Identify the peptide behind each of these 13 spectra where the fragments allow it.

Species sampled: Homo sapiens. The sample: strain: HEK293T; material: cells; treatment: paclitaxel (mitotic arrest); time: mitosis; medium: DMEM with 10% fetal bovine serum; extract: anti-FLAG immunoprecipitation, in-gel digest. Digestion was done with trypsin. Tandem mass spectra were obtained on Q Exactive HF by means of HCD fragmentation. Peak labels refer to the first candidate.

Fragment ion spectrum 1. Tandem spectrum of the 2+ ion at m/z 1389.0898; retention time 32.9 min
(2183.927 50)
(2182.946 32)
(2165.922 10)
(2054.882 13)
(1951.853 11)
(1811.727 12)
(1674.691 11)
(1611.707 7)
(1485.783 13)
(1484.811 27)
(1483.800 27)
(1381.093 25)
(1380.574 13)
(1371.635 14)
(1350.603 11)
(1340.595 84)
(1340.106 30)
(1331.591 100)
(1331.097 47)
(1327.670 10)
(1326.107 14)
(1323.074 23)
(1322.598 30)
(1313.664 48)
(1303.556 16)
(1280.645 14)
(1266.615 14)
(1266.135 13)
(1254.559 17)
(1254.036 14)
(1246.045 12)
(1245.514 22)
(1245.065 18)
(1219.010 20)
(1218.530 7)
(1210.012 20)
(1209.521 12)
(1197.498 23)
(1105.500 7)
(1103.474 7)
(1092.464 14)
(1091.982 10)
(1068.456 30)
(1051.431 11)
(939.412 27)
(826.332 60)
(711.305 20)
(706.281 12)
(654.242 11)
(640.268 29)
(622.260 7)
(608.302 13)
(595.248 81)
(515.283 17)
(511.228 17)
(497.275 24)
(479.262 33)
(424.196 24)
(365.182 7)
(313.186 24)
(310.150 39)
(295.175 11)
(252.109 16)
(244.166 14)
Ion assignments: 244.166 -> y2 | 595.248 -> y5 | 1103.474 -> y9 | 1951.853 -> y16 | 310.150 -> b3 | 424.196 -> b4 | 511.228 -> b5 | 640.268 -> b6 | 711.305 -> b7 | 826.332 -> b8 | 939.412 -> b9 | 1068.456 -> b10 | 1197.498 -> b11 | 1674.691 -> b15 | 1811.727 -> b16 | 2182.946 -> b19 | 313.186 -> y3-H3PO4 | 497.275 -> y5-H3PO4 | 706.281 -> y6-H2O | 1611.707 -> y14-H3PO4 | 1254.036 -> y22-H3PO4++ | 622.260 -> b6-H2O | 1051.431 -> b10-NH3 | 1218.530 -> b22-H3PO4++ | 1340.106 -> precursor-H3PO4++ | 1380.574 -> precursor-NH3++ | 252.109 -> HN internal
What it could be:
1. TAHNSEADLEESFNEHELEPSS(+79.97)PK (confidence 0.90)
2. TAHNSEADLEESFNEHELEPS(+79.97)SPK (confidence 0.10)
Theoretical neutral mass: 2776.1501 Da; Error: +5.4 ppm; Share of listed intensity explained: 42%; Taxon: Homo sapiens; Stretches of unproven order: T1-H3, S12-E15, E17-E19, P20-S22, P23-K24

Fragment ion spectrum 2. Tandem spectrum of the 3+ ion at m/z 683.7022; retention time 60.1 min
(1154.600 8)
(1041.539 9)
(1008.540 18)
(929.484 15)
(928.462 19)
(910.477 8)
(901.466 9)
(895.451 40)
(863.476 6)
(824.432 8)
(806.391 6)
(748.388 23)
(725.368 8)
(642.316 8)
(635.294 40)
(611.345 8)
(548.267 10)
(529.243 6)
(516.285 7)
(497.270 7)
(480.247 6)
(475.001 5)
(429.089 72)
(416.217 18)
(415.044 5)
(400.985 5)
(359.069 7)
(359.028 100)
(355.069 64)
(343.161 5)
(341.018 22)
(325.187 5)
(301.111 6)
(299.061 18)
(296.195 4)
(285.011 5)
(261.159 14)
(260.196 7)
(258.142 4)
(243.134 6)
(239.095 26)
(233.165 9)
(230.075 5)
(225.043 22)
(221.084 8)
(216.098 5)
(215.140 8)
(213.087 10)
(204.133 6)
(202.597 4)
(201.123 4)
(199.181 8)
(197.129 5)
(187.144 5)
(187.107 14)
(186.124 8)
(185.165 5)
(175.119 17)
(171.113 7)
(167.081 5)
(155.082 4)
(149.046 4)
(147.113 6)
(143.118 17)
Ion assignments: 204.133 -> y1 | 548.267 -> y4 | 635.294 -> y5 | 748.388 -> y6 | 895.451 -> y7 | 1008.540 -> y8 | 928.462 -> b9 | 1041.539 -> b10 | 186.124 -> y1-H2O | 187.107 -> y1-NH3 | 416.217 -> y3-NH3 | 497.270 -> b5-H2O | 611.345 -> b6-NH3 | 910.477 -> b9-H2O | 301.111 -> ADN internal | 343.161 -> DNI internal
What it could be:
1. QATTIIADNIIFLSDQTK(+57.02) (confidence 0.40)

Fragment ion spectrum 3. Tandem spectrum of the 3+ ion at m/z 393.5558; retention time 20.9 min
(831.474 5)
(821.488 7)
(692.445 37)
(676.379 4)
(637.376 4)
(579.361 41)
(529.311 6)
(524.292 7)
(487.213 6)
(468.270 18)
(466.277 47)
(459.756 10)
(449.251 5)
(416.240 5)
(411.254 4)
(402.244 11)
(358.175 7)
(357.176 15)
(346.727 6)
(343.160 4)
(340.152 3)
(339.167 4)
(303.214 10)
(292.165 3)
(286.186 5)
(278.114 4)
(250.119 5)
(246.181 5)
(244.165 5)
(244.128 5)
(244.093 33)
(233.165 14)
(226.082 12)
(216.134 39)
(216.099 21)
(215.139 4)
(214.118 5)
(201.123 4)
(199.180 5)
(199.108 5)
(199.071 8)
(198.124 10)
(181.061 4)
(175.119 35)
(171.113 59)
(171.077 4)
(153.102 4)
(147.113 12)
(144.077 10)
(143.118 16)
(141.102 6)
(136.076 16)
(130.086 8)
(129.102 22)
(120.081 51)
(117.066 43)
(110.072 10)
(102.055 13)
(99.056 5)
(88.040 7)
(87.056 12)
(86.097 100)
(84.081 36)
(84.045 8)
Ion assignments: 175.119 -> y1 | 303.214 -> y2 | 466.277 -> y3 | 579.361 -> y4 | 692.445 -> y5 | 346.727 -> y5++ | 821.488 -> y6 | 468.270 -> y7++ | 244.128 -> b2 | 358.175 -> b3 | 487.213 -> b4 | 286.186 -> y2-NH3 | 449.251 -> y3-NH3 | 402.244 -> y6-H2O++ | 459.756 -> y7-NH3++ | 117.066 -> a1 | 216.134 -> a2 | 214.118 -> VN internal | 216.099 -> NE-CO internal | 226.082 -> NE-H2O internal | 244.093 -> NE internal | 292.165 -> YK internal | 339.167 -> NEL-H2O internal | 343.160 -> VNE internal | 357.176 -> NEL internal | 84.045 -> immonium E-H2O | 84.081 -> immonium K-NH3 | 86.097 -> immonium L/I | 87.056 -> immonium N | 102.055 -> immonium E | 136.076 -> immonium Y
What it could be:
1. (+57.02)-SVNELIYKR (confidence 0.70)

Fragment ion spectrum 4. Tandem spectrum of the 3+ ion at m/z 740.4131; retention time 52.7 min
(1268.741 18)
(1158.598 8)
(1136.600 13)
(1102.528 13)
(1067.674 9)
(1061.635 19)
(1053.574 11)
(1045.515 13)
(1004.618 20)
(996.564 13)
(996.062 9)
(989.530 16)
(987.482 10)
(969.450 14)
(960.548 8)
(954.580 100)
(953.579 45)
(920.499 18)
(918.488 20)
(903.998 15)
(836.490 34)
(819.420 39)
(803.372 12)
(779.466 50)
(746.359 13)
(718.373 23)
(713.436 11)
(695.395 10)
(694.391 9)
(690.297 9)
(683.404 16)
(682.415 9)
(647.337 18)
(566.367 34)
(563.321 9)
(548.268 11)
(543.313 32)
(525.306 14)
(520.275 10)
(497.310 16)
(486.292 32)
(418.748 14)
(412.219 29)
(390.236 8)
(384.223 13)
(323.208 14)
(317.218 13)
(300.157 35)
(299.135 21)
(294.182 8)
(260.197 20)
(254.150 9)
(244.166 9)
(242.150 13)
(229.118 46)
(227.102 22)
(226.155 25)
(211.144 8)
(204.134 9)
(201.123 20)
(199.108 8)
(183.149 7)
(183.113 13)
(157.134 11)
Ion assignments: 260.197 -> y2 | 486.292 -> y4 | 682.415 -> y6 | 779.466 -> y7 | 390.236 -> y7++ | 1061.635 -> y9 | 903.998 -> y15++ | 960.548 -> y16++ | 996.062 -> y17++ | 1053.574 -> y18++ | 229.118 -> b2 | 300.157 -> b3 | 1045.515 -> b9 | 1158.598 -> b10 | 201.123 -> a2 | 294.182 -> PPV internal | 520.275 -> PPVPE internal | 996.564 -> y17++ 13C
What it could be:
1. LDALSNFHFIPK(+57.02)PPVPEIK (confidence 0.65)
2. LDALSNFHFIPKPPVPEIK(+57.02) (confidence 0.05)

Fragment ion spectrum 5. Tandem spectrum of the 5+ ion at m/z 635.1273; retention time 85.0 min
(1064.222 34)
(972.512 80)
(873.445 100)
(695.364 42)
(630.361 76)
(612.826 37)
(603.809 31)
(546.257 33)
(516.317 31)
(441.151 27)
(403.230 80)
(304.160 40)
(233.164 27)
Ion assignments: 304.160 -> y2 | 403.230 -> y3 | 516.317 -> y4 | 630.361 -> y5 | 873.445 -> y7 | 972.512 -> y8 | 546.257 -> b9++
What it could be:
1. ADEKYFISHILAFFAASDGIVNENLVER with an M+3 precursor (confidence 0.90)
Theoretical neutral mass: 3167.5928 Da; Share of listed intensity explained: 69%; Taxon: Homo sapiens; Stretches of unproven order: A1-H9, I10-I20, N22-E23, E27-R28

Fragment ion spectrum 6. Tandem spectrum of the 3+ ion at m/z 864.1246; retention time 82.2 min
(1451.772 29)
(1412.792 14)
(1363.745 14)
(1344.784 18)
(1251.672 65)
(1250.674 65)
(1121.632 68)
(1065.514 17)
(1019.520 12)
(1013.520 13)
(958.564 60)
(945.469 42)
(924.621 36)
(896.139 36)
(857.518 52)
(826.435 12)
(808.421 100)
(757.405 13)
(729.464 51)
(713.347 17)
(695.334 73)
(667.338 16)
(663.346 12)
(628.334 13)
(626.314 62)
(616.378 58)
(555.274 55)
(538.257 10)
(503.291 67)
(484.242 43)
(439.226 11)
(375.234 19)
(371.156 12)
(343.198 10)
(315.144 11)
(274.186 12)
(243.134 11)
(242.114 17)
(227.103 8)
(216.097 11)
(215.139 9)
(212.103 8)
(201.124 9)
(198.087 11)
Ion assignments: 274.186 -> y2 | 375.234 -> y3 | 503.291 -> y4 | 616.378 -> y5 | 729.464 -> y6 | 857.518 -> y7 | 958.564 -> y8 | 1121.632 -> y9 | 1250.674 -> y10 | 1363.745 -> y11 | 242.114 -> b2 | 371.156 -> b3 | 484.242 -> b4 | 555.274 -> b5 | 626.314 -> b6 | 713.347 -> b7 | 826.435 -> b8 | 695.334 -> b7-H2O | 808.421 -> b8-H2O | 198.087 -> QS-H2O internal | 201.124 -> SL internal | 215.139 -> EI-CO internal | 216.097 -> QS internal | 227.103 -> PE internal | 243.134 -> EI internal | 315.144 -> WQ internal | 343.198 -> TQI internal | 1251.672 -> y10 13C
What it could be:
1. (+57.02)-SPEIAASLWQSLEYTQILQTVR (confidence 0.70)

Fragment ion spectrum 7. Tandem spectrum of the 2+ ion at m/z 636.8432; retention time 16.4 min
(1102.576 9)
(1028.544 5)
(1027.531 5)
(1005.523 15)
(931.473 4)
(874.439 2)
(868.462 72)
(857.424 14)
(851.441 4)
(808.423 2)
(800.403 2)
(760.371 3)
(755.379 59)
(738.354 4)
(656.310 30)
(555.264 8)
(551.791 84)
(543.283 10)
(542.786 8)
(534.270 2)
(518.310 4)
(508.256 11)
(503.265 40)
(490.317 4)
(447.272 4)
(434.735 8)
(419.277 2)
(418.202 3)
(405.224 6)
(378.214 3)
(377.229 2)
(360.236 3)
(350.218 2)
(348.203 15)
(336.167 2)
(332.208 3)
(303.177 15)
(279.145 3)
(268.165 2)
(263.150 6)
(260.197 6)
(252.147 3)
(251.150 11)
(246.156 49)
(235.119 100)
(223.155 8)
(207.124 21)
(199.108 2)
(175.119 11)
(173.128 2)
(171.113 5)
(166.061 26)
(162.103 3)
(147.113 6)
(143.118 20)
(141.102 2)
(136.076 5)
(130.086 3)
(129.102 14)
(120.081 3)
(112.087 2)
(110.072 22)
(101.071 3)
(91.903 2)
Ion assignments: 175.119 -> y1 | 246.156 -> y2 | 418.202 -> y3 | 555.264 -> y4 | 656.310 -> y5 | 755.379 -> y6 | 868.462 -> y7 | 434.735 -> y7++ | 1005.523 -> y8 | 503.265 -> y8++ | 1102.576 -> y9 | 551.791 -> y9++ | 171.113 -> b2 | 268.165 -> b3 | 405.224 -> b4 | 518.310 -> b5 | 1027.531 -> b9 | 738.354 -> y6-NH3 | 851.441 -> y7-NH3 | 542.786 -> y9-H2O++ | 543.283 -> y9-NH3++ | 143.118 -> a2 | 377.229 -> a4 | 490.317 -> a5 | 207.124 -> PH-CO internal | 223.155 -> HL-CO internal | 235.119 -> PH internal | 251.150 -> HL internal | 348.203 -> IPH internal | 350.218 -> HLV internal | 447.272 -> PHLV internal | 110.072 -> immonium H | 112.087 -> immonium R-NH3
What it could be:
1. GIPHLVTHD(+57.02)AR (confidence 0.60)
2. GIPHLVTH(+57.02)DAR (confidence 0.10)

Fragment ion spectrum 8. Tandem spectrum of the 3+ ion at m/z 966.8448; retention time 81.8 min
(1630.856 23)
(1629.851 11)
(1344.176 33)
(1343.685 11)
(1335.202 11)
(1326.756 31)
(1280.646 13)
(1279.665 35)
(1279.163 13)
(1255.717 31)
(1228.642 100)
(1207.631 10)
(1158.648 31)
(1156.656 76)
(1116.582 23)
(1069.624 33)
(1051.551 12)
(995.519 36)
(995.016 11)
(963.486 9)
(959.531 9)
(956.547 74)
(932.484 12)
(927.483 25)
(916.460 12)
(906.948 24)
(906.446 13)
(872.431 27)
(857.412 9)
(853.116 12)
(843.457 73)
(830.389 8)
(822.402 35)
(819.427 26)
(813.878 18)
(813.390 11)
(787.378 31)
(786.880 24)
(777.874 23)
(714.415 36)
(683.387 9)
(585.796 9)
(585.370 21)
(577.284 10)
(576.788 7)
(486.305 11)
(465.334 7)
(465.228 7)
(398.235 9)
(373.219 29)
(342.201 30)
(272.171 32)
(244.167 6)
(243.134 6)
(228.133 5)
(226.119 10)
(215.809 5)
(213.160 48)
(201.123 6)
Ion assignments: 272.171 -> y2 | 373.219 -> y3 | 486.305 -> y4 | 585.370 -> y5 | 714.415 -> y6 | 843.457 -> y7 | 956.547 -> y8 | 1069.624 -> y9 | 1156.656 -> y10 | 1255.717 -> y11 | 1326.756 -> y12 | 1629.851 -> y15 | 1228.642 -> y22++ | 1279.163 -> y23++ | 1343.685 -> y24++ | 213.160 -> b2 | 342.201 -> b3 | 932.484 -> b8 | 585.796 -> b10++ | 786.880 -> b14++ | 822.402 -> b15++ | 576.788 -> b10-H2O++ | 577.284 -> b10-NH3++ | 777.874 -> b14-H2O++ | 813.390 -> b15-H2O++ | 813.878 -> b15-NH3++ | 906.446 -> b17-H2O++ | 906.948 -> b17-NH3++ | 963.486 -> b18-NH3++ | 201.123 -> TV internal | 226.119 -> PQ internal | 243.134 -> LE internal | 787.378 -> b14++ 13C | 1279.665 -> y23++ 13C | 1344.176 -> y24++ 13C
What it could be:
1. VLETPQEIHTVSSEAVSLLEEVITPR plus a sodium ion in place of a proton (+21.982 Da), site not determined (confidence 0.90)
Taxon: Homo sapiens

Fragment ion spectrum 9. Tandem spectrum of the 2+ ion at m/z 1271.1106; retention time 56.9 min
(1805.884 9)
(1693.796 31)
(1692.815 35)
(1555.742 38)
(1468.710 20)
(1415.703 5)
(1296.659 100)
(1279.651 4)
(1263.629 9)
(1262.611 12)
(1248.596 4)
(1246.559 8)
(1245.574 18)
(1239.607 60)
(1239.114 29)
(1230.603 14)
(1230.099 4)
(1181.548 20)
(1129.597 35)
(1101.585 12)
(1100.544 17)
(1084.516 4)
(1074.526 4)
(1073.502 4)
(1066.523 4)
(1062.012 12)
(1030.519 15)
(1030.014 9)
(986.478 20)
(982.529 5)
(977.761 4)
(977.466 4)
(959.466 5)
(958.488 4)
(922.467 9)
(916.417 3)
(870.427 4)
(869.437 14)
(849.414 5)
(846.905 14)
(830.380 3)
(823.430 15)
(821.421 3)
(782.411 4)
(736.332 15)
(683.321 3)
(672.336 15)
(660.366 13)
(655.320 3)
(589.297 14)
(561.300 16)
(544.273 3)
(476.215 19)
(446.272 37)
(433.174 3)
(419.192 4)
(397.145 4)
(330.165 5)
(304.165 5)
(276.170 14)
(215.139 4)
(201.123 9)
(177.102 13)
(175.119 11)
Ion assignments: 175.119 -> y1 | 446.272 -> y4 | 561.300 -> y5 | 660.366 -> y6 | 823.430 -> y7 | 1100.544 -> y9 | 1296.659 -> y11 | 1468.710 -> y13 | 1692.815 -> y15 | 846.905 -> y15++ | 1805.884 -> y16 | 1062.012 -> y19++ | 304.165 -> b2 | 419.192 -> b3 | 476.215 -> b4 | 589.297 -> b5 | 736.332 -> b6 | 849.414 -> b7 | 986.478 -> b8 | 1073.502 -> b9 | 1245.574 -> b11 | 1555.742 -> b14 | 544.273 -> y5-NH3 | 1279.651 -> y11-NH3 | 1030.014 -> y19-CH4SO++ | 672.336 -> b6-CH4SO | 177.102 -> a1 | 276.170 -> a2 | 821.421 -> a7 | 958.488 -> a8 | 1239.114 -> precursor-CH4SO++ | 1262.611 -> precursor-NH3++ | 397.145 -> HSGD internal | 433.174 -> DGLM(+15.99) internal | 1030.519 -> y19-CH4SO++ 13C | 1239.607 -> precursor-CH4SO++ 13C
What it could be:
1. (+57.02)-FVDGLM(+15.99)IHSGDPVNYYVDTAVR (confidence 0.75)

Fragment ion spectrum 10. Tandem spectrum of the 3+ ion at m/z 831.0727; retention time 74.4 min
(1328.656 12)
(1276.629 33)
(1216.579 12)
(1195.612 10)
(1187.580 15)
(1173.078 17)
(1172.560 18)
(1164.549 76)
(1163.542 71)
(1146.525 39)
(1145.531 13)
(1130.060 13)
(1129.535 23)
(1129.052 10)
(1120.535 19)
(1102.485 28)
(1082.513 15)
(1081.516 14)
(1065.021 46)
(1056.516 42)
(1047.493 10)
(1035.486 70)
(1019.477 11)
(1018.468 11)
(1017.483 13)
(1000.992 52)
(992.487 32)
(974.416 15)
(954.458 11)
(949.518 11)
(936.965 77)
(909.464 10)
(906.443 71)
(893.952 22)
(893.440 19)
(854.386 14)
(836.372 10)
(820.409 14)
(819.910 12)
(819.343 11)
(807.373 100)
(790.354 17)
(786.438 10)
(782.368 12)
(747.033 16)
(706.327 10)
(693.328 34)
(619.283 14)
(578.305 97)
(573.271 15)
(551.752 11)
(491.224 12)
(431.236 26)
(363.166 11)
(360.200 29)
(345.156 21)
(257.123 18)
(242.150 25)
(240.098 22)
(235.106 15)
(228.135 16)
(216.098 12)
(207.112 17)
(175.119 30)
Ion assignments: no assignments
What it could be: no peptide assigned

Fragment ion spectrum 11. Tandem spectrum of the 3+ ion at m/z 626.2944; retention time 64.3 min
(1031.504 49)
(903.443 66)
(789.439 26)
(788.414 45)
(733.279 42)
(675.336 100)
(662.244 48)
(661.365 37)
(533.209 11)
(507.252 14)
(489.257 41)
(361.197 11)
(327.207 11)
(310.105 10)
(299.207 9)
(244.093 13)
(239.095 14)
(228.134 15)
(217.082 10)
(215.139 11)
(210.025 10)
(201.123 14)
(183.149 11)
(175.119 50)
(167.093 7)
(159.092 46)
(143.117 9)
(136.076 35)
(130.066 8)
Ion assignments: 175.119 -> y1 | 361.197 -> y2 | 489.257 -> y3 | 675.336 -> y4 | 788.414 -> y5 | 903.443 -> y6 | 1031.504 -> y7 | 662.244 -> b5 | 733.279 -> b6 | 507.252 -> y7-H2O++ | 217.082 -> TD internal | 244.093 -> DQ internal | 159.092 -> immonium W
What it could be:
1. (+57.02)-MTDQEAIQDLWQWR (confidence 0.55)
2. M(+57.02)TDQEAIQDLWQWR (confidence 0.10)

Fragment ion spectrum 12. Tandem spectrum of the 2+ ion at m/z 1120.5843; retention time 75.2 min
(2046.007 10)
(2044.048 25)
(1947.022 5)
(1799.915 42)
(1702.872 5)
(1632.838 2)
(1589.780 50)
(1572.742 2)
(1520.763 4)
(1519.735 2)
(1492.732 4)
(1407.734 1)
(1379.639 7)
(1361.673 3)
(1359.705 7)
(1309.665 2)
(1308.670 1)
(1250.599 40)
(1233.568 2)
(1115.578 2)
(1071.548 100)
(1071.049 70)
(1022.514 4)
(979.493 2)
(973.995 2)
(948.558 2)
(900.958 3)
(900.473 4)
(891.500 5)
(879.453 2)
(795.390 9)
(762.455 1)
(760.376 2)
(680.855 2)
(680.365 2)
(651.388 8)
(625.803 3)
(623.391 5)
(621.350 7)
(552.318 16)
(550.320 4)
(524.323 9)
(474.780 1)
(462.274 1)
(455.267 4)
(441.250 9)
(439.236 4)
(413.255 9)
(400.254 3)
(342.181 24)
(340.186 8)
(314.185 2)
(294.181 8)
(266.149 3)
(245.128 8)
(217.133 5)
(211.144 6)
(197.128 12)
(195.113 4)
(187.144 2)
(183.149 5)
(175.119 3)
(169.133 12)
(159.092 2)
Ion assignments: 175.119 -> y1 | 621.350 -> y4 | 979.493 -> y7 | 1250.599 -> y9 | 625.803 -> y9++ | 1379.639 -> y10 | 1492.732 -> y11 | 1589.780 -> y12 | 795.390 -> y12++ | 1702.872 -> y13 | 1799.915 -> y14 | 973.995 -> y15++ | 2044.048 -> y16 | 1022.514 -> y16++ | 1071.049 -> y17++ | 197.128 -> b2 | 294.181 -> b3 | 441.250 -> b4 | 651.388 -> b6 | 1233.568 -> y9-NH3 | 1572.742 -> y12-NH3 | 169.133 -> a2 | 413.255 -> a4 | 623.391 -> a6 | 183.149 -> PL-CO internal | 195.113 -> PP internal | 211.144 -> PL internal | 217.133 -> PF-CO internal | 245.128 -> PF internal | 340.186 -> PLE internal | 342.181 -> PPF internal | 439.236 -> PPFP internal | 455.267 -> PFPL internal | 550.320 -> PLPLE internal | 552.318 -> PPFPL internal | 159.092 -> immonium W | 1071.548 -> y17++ 13C
What it could be:
1. VPPFPLPLEPC(+71.04)TQEFLWR (confidence 0.70)

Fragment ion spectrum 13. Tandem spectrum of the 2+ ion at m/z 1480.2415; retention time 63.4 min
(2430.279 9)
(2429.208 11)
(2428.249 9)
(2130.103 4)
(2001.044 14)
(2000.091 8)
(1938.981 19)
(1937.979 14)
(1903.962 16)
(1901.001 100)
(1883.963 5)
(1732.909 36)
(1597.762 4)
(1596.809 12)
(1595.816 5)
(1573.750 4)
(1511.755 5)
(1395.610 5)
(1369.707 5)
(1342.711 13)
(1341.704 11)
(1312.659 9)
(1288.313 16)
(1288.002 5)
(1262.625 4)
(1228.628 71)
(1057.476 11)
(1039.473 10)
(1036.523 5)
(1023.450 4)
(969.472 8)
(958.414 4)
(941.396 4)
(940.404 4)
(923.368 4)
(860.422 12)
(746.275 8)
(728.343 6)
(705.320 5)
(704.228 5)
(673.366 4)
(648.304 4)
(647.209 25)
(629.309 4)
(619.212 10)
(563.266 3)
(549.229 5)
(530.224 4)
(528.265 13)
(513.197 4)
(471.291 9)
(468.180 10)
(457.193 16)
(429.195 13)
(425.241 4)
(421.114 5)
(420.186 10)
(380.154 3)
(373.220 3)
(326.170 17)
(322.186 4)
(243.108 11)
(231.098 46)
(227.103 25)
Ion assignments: 373.220 -> y3 | 860.422 -> y8 | 1228.628 -> y12 | 1341.704 -> y13 | 1732.909 -> y16 | 1901.001 -> y18 | 2000.091 -> y19 | 2428.249 -> y23 | 243.108 -> b2 | 530.224 -> b5 | 958.414 -> b9 | 1057.476 -> b10 | 1883.963 -> y18-NH3 | 513.197 -> b5-NH3 | 940.404 -> b9-H2O | 941.396 -> b9-NH3 | 1039.473 -> b10-H2O | 231.098 -> ET internal | 326.170 -> EVP internal | 528.265 -> PTTEV internal | 673.366 -> PAPFFL internal | 1342.711 -> y13 13C
What it could be:
1. NQGETPTTEVPAPFFLPASLSANNTPTR with an M+2 precursor (confidence 0.90)
Theoretical neutral mass: 2956.4567 Da; Share of listed intensity explained: 53%; Taxon: Homo sapiens; Stretches of unproven order: N1-Q2, G3-T5, P6-E9, P11-A12, P13-F15, P17-L20, S21-T25, P26-R28